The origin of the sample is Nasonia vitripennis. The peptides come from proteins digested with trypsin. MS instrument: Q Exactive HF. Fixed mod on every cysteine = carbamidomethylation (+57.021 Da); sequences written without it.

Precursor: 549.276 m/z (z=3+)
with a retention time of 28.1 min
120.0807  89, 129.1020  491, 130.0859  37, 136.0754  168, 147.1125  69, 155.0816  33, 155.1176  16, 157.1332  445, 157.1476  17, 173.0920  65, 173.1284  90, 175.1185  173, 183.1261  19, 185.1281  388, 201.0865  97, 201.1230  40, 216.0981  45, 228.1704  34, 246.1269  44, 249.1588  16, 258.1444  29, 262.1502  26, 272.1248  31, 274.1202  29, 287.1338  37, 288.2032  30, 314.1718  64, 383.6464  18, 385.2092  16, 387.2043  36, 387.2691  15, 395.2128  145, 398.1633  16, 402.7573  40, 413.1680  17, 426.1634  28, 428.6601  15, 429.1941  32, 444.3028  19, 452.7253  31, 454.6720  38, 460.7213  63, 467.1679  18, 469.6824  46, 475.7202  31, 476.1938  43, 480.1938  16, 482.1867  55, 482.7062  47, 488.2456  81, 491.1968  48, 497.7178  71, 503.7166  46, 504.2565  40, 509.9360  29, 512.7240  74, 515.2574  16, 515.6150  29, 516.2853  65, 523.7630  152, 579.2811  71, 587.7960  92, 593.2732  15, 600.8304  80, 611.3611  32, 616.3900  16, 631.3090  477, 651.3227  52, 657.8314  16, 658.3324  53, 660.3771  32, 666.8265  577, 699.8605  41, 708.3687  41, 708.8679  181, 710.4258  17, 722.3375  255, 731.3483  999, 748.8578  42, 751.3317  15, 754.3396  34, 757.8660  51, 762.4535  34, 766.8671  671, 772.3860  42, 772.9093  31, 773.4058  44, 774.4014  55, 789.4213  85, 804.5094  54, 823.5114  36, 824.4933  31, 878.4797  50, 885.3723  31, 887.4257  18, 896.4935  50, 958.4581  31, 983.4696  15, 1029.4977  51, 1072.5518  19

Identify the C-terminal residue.
Arginine, written R.

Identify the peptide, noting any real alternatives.
LAEASQAADESERIR
Probability: 99%

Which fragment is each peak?
731.3483 → y13²⁺
766.8671 → y14²⁺
666.8265 → y12²⁺
631.3090 → y11²⁺
157.1332 → a2
185.1281 → b2
722.3375 → y13-H2O²⁺
175.1185 → y1
523.7630 → y9²⁺
395.2128 → y6²⁺
201.0865 → internal-AE
587.7960 → y10²⁺
789.4213 → y6
488.2456 → y8²⁺
579.2811 → y10-NH3²⁺
173.0920 → internal-AE-CO
314.1718 → b3
757.8660 → y14-H2O²⁺
1029.4977 → y9-NH3
216.0981 → internal-SQ
772.3860 → y6-NH3
287.1338 → internal-ASQ
660.3771 → y5
958.4581 → y8-NH3
272.1248 → internal-AEA
452.7253 → y7²⁺
288.2032 → y2
444.3028 → y3
887.4257 → y7-NH3
385.2092 → b4

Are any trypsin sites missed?
The sequence shows 1: after R13.

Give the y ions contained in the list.
y1, y2, y3, y5, y6, y7, y8, y9, y10, y11, y12, y13 and y14.